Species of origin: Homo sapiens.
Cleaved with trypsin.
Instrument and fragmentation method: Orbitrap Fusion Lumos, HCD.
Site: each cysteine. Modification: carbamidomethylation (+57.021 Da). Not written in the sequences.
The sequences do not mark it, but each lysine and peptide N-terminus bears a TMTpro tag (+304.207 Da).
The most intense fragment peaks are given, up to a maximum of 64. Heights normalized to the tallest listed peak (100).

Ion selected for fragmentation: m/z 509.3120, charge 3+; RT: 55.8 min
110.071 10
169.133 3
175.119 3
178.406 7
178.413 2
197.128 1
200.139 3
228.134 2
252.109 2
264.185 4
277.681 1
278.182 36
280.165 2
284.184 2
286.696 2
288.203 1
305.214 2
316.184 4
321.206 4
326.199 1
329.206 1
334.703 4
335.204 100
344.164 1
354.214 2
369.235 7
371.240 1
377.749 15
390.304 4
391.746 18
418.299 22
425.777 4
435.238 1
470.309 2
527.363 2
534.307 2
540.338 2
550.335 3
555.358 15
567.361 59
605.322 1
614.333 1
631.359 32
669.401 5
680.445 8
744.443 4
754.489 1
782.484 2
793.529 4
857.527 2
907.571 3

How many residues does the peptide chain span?
Its length is 10 residues.

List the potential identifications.
IHNLIPVM(ox)LR [almost certain]

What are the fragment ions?
335.204 (b3^2), 567.361 (y5-64), 278.182 (b2^2), 631.359 (y5), 418.299 (b1), 391.746 (b4^2), 555.358 (b2), 110.071 (Imm-H), 680.445 (y6-64), 669.401 (b3), 793.529 (y7-64), 744.443 (y6), 316.184 (y5^2), 390.304 (a1), 175.119 (y1), 200.139 (NL-28 internal), 907.571 (y8-64), 169.133 (PV-28 internal), 782.484 (b4), 534.307 (y4), 305.214 (tag ion), 527.363 (a2), 252.109 (HN internal), 857.527 (y7), 284.184 (y5-64^2), 470.309 (y4-64), 228.134 (NL internal), 435.238 (y3), 371.240 (y3-64), 197.128 (PV internal), 344.164 (PVM(ox) internal), 614.333 (y5-17), 288.203 (y2), 326.199 (b3-18^2), 754.489 (a4)

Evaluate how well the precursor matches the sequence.
The m/z calculates to 509.3118, so the error is +0.4 ppm.

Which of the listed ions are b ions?
b1, b2, b3 and b4.

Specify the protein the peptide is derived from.
Atypical kinase COQ8A, mitochondrial (COQ8A, Q8NI60), residues 587 to 596.